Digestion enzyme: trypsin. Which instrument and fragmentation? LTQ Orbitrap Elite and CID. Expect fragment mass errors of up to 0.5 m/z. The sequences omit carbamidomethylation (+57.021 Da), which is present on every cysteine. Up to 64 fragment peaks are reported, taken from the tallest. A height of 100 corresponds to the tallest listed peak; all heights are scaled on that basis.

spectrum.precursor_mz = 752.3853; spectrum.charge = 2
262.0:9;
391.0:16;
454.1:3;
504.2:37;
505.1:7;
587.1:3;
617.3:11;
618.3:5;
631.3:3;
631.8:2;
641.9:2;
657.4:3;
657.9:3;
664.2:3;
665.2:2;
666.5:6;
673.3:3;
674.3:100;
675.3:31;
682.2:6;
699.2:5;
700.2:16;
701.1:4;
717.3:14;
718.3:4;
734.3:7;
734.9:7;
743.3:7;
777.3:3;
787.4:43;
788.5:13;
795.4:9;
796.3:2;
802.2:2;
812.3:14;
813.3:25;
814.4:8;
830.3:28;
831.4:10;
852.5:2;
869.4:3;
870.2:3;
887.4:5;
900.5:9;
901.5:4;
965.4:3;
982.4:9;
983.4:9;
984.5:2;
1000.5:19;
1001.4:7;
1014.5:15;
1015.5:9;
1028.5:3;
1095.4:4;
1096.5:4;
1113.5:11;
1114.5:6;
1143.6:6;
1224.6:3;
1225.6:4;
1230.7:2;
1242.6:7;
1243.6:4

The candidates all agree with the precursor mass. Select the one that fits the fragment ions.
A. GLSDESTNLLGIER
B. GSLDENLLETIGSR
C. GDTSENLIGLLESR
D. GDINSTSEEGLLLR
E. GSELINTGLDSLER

C, sequence GDTSENLIGLLESR. Counting the matched b and y ions gives 3 for A, 2 for B, 17 for C, 3 for D and 3 for E.

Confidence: high
Annotated peaks:
- y6, 674.3
- y7, 787.4
- y4, 504.2
- y6 isotope, 675.3
- b8, 830.3
- b8-NH3, 813.3
- b10, 1000.5
- b7-NH3, 700.2
- y3, 391.0
- y9, 1014.5
- b7, 717.3
- b8-H2O, 812.3
- y7 isotope, 788.5
- y5, 617.3
- b11, 1113.5
- b8 isotope, 831.4
- b10-NH3, 983.4
- y8, 900.5
- b10-H2O, 982.4
- y2, 262.0
- y9 isotope, 1015.5
- b8-NH3 isotope, 814.4
- b10 isotope, 1001.4
- b12, 1242.6
- y4 isotope, 505.1
- y10, 1143.6
- b11 isotope, 1114.5
- y12++, 666.5
- b7-H2O, 699.2
- b9, 887.4
- y5 isotope, 618.3
- y8 isotope, 901.5
- b7 isotope, 718.3
- b11-NH3, 1096.5
- b7-NH3 isotope, 701.1
- b12 isotope, 1243.6
- b12-NH3, 1225.6
- b12-H2O, 1224.6
- b6-NH3, 587.1
- b9-H2O, 869.4
- y11, 1230.7
- b10-NH3 isotope, 984.5